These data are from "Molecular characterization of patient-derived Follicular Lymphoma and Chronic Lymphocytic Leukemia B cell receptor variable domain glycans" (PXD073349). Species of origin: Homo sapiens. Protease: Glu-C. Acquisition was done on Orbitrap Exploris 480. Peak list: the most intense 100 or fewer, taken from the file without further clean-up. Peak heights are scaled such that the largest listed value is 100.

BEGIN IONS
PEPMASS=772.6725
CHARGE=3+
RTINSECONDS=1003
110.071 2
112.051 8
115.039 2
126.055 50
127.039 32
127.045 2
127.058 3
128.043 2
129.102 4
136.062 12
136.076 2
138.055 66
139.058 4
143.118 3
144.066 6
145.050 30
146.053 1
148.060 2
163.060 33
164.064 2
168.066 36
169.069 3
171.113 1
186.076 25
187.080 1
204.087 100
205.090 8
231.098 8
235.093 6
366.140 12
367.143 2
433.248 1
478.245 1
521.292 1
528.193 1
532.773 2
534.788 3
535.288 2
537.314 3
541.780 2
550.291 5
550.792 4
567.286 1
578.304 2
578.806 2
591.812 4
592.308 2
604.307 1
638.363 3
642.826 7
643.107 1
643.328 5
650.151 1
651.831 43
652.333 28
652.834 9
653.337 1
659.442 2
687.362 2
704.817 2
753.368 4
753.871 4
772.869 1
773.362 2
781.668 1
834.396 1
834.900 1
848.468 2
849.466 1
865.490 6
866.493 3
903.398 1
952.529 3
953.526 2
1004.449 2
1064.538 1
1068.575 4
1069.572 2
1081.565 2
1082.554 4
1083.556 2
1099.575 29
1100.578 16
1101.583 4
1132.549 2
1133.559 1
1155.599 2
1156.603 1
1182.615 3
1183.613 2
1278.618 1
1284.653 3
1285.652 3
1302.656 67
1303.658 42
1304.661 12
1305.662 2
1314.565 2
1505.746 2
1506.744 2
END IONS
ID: AVKTHTN(HexNAc2Hex5)ISE
Confidence in the match: 90%
Modifications: an N-glycan of composition HexNAc2Hex5 on N7
Chemical formula: C92H154N16O52
Calculated mass: 2314.9898 Da
Mass error: +2.5 ppm
Backbone bonds with an ion: 5 of 9
Neutral mass: 2314.996 Da
Order not fixed by the main ion series: A1-V2, K3-H5, N7-I8
Fragment matches: 148.06 -> y1; 235.09 -> y2; 171.11 -> b2; 537.31 -> b5; 638.36 -> b6; 865.49 -> b8; 433.25 -> b8^2+; 952.53 -> b9; 848.47 -> b8-17; 143.12 -> a2; 138.06 -> HexNAc fragment; 144.07 -> HexNAc fragment; 168.07 -> HexNAc-2H2O; 186.08 -> HexNAc-H2O; 204.09 -> HexNAc; 366.14 -> HexHexNAc; 528.19 -> Hex2HexNAc; 550.29 -> Y0^2+; 651.83 -> Y1^2+; 753.37 -> Y2^2+; 834.40 -> Y3^2+; 1099.58 -> Y0; 1302.66 -> Y1; 1505.75 -> Y2; 110.07 -> imm H; 139.06 -> HexNAc fragment M+1; 169.07 -> HexNAc-2H2O M+1; 187.08 -> HexNAc-H2O M+1; 205.09 -> HexNAc M+1; 367.14 -> HexHexNAc M+1; 550.79 -> Y0^2+ M+1; 652.33 -> Y1^2+ M+1; 652.83 -> Y1^2+ M+2; 653.34 -> Y1^2+ M+3; 753.87 -> Y2^2+ M+1; 834.90 -> Y3^2+ M+1; 849.47 -> b8-17 M+1; 866.49 -> b8 M+1; 953.53 -> b9 M+1; 1100.58 -> Y0 M+1; 1101.58 -> Y0 M+2; 1303.66 -> Y1 M+1; 1304.66 -> Y1 M+2; 1305.66 -> Y1 M+3; 1506.74 -> Y2 M+1